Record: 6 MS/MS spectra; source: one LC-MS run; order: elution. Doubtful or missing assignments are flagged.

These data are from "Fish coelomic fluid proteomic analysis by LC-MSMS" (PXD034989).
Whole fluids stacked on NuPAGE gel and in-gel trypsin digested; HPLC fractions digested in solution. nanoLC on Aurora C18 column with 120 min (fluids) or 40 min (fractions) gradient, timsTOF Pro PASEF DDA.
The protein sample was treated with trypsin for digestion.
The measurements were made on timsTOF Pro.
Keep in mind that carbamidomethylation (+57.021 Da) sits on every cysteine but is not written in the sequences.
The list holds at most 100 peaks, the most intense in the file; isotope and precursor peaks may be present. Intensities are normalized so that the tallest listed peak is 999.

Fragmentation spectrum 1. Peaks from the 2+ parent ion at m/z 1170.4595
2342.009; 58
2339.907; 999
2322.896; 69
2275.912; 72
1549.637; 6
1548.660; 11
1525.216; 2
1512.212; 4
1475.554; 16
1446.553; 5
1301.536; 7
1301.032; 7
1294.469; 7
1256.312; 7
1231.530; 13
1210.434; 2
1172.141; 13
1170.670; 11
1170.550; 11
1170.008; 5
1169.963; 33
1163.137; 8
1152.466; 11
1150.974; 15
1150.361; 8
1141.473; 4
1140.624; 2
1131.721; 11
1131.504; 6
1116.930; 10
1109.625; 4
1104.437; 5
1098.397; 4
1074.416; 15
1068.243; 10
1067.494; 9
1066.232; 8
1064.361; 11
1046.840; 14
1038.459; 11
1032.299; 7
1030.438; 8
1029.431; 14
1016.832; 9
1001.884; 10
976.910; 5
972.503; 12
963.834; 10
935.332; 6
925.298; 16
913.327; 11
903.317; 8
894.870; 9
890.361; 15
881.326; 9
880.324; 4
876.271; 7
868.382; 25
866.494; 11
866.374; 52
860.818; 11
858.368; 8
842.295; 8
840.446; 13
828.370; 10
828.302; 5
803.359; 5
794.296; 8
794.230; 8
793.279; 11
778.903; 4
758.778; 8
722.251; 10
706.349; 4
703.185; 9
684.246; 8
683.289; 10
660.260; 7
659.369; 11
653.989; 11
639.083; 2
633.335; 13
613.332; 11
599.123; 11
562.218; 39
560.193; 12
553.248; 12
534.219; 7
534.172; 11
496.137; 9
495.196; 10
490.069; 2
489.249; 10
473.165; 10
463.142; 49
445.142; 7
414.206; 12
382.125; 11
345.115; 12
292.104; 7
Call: M(ox)DEAVCASDNTTYPSECVM(ox)K - 90%
Annotated peaks:
445.14,b4-H2O
463.14,b4
489.25,y4-CH4SO
534.22,a5
553.25,y4
562.22,b5
722.25,b6
793.28,b7
866.37,y7
880.32,b8
881.33,y15-NH3++
1029.43,y8
1030.44,y8 13C
1210.43,b11
1231.53,y10
1294.47,b12-NH3
2339.91,prec

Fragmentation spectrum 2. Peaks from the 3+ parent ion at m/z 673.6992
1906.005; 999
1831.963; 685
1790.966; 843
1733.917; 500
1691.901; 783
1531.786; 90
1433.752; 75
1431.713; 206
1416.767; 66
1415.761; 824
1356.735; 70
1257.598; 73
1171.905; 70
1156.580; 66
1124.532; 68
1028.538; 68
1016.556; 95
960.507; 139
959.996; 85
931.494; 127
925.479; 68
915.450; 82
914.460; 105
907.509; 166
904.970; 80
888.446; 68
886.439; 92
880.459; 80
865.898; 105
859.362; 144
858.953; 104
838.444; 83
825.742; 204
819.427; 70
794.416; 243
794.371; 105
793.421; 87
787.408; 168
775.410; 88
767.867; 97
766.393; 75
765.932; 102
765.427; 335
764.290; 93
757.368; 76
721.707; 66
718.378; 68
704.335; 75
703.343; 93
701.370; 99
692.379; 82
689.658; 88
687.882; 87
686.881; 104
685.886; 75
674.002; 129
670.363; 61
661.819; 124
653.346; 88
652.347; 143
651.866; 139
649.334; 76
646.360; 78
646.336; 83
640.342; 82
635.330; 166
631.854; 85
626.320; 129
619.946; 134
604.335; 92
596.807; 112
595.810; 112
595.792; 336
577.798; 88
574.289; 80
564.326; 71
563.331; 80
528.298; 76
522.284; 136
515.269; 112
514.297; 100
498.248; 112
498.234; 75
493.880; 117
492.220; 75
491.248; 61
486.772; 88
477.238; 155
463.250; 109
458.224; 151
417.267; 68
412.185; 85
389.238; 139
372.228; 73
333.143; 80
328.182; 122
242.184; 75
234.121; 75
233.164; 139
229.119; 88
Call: IDVYINERPGVNFLEIK - 99%
Annotated peaks:
229.12,b2
242.18,y2-H2O
328.18,b3
389.24,y3
491.25,b4
604.34,b5
718.38,b6
880.46,b15++
1016.56,y9
1415.76,y12
1416.77,y12 13C
1691.90,y14
1790.97,y15
1906.01,y16

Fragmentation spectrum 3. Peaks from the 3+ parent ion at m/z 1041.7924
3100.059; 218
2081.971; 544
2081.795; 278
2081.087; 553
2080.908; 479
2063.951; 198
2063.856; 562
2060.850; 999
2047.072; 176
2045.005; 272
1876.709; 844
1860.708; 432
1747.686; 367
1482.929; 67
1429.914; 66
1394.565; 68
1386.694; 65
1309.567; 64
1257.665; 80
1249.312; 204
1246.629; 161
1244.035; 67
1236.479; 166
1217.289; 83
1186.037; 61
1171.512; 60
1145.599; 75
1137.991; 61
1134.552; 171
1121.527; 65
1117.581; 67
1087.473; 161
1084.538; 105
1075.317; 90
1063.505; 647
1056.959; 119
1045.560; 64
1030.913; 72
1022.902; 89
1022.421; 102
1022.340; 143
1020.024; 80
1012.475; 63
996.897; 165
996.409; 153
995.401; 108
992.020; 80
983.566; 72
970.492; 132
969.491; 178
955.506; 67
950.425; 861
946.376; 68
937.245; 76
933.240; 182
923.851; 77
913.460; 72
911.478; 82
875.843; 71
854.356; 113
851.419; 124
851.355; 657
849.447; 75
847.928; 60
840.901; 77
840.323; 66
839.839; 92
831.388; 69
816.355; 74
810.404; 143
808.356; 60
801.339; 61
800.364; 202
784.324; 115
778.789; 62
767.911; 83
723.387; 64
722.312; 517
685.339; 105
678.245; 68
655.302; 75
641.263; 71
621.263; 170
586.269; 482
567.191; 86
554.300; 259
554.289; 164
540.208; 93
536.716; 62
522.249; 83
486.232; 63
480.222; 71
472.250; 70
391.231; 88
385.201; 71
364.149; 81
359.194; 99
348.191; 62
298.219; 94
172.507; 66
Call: ITSGYMMM(ox)TGM(ox)NYYAELAIVETECNAK - 40%; else ITSGYMM(ox)M(ox)TGMNYYAELAIVETECNAK - 15%; else ITSGYM(ox)MM(ox)TGMNYYAELAIVETECNAK - 10%; else ITSGYMM(ox)MTGM(ox)NYYAELAIVETECNAK - 10%
Annotated peaks for the first candidate:
359.19,b4
364.15,internal YAE
522.25,b5
621.26,y5
722.31,y6
784.32,b7
851.36,y7
950.43,y8
1063.51,y9
1134.55,y10
1236.48,b11
1747.69,b15
1876.71,b16
2060.85,b18

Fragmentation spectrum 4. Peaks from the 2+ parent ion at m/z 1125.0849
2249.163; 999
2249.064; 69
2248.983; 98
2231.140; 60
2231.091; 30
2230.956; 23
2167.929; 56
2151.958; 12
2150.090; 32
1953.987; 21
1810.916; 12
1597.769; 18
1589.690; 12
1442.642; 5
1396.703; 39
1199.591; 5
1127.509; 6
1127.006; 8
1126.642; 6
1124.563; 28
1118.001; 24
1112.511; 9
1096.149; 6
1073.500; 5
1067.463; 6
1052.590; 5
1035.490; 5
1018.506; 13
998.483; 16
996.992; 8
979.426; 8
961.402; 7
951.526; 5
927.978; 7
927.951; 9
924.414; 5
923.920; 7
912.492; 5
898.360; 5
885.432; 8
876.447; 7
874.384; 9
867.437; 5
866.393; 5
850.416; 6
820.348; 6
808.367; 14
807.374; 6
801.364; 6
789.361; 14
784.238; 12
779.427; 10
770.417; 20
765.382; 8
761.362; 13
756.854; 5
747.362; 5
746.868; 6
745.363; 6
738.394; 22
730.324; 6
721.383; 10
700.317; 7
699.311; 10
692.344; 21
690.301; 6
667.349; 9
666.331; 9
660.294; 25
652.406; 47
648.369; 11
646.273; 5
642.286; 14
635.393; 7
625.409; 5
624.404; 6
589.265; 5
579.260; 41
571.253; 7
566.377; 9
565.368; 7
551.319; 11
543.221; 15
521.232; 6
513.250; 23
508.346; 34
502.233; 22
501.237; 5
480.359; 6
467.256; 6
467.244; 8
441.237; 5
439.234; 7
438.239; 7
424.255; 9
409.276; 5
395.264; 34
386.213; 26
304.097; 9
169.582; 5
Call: VPVVLGSPSDVQEYLDIYQK - 90%
Annotated peaks:
395.26,b4
438.24,y3
508.35,b5
551.32,y4
565.37,b6
624.40,a7
652.41,b7
666.33,y5
779.43,y6
927.95,y16++
951.53,b10
1018.51,y18-NH3++
1199.59,y9
1597.77,y13
1953.99,y17
2150.09,y19
2249.16,prec
Likely also present: DMGVVSAFGDSADFSAISEDTK (2+), giving b3 304.10, b5 502.23, y5 579.26, b6 589.27, y6 692.34, y8 850.42, y10 1112.51, y15 1589.69

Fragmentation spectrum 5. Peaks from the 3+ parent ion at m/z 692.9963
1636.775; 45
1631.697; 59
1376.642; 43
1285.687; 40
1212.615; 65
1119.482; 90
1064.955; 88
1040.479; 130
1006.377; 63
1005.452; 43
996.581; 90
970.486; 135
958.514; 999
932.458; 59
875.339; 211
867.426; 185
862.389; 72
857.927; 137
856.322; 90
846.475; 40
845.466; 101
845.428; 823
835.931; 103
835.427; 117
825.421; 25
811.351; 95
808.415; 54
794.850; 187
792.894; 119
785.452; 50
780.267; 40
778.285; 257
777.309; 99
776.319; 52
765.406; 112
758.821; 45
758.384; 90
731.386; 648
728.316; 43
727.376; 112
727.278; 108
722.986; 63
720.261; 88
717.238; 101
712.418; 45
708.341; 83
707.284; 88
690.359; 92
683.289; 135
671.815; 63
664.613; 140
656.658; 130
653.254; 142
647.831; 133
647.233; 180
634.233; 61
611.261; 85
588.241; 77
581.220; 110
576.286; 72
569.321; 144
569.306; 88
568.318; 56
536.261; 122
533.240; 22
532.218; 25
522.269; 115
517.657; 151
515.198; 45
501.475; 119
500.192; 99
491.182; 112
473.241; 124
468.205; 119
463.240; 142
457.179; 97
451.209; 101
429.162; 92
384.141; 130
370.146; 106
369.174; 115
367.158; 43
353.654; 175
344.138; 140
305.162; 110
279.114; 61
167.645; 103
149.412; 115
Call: DLDPDTAM(ox)MLINYVFFR - 90%; else DLDPDTAMM(ox)LINYVFFR - 10%
Annotated peaks for the first candidate:
305.16,y2-NH3
344.14,b3
429.16,internal DPDT
568.32,y4
728.32,b7
731.39,y5
835.43,y14-CH4SO++
835.93,y14-CH4SO++ 13C
845.43,y6
867.43,y14++
875.34,b8
958.51,y7
1006.38,b9
1119.48,b10
1636.78,y13

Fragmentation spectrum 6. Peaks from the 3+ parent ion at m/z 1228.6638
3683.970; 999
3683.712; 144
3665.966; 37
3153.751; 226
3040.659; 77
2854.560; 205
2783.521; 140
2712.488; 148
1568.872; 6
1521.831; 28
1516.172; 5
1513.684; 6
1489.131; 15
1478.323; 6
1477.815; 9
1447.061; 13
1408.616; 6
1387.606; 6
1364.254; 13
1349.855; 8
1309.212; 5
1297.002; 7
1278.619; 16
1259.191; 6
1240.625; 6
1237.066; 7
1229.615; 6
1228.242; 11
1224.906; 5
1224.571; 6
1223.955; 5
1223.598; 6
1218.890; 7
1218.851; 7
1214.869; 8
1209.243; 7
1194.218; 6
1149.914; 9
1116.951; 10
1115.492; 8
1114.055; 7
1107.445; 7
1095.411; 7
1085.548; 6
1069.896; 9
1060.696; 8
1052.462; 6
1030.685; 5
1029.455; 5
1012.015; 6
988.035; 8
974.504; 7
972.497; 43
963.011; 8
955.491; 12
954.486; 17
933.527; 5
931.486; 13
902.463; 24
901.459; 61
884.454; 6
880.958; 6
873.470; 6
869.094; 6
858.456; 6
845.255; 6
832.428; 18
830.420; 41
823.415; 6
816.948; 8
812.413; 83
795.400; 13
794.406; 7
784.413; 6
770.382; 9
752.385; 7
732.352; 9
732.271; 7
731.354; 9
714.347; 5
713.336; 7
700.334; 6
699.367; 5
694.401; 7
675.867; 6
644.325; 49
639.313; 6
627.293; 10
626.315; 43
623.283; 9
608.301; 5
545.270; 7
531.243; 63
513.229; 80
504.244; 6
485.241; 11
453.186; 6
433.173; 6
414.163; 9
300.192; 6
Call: ETNSVISVAAPVSIIEVLTEPM(ox)LEIVPNDPLIHK - 60%
Annotated peaks:
300.19,internal SVI
414.16,b4-H2O
513.23,b5-H2O
531.24,b5
626.32,b6-H2O
627.29,b6-NH3
644.33,b6
694.40,y12++
731.35,b7
732.35,b7 13C
812.41,b8-H2O
830.42,b8
873.47,a9
880.96,y15++
901.46,b9
902.46,b9 13C
931.49,y16++
954.49,b10-H2O
955.49,b10-H2O 13C
972.50,b10
988.04,y17++
1568.87,y29-NH3++
2712.49,y24
2783.52,y25
2854.56,y26
3040.66,y28
3153.75,y29
3683.97,prec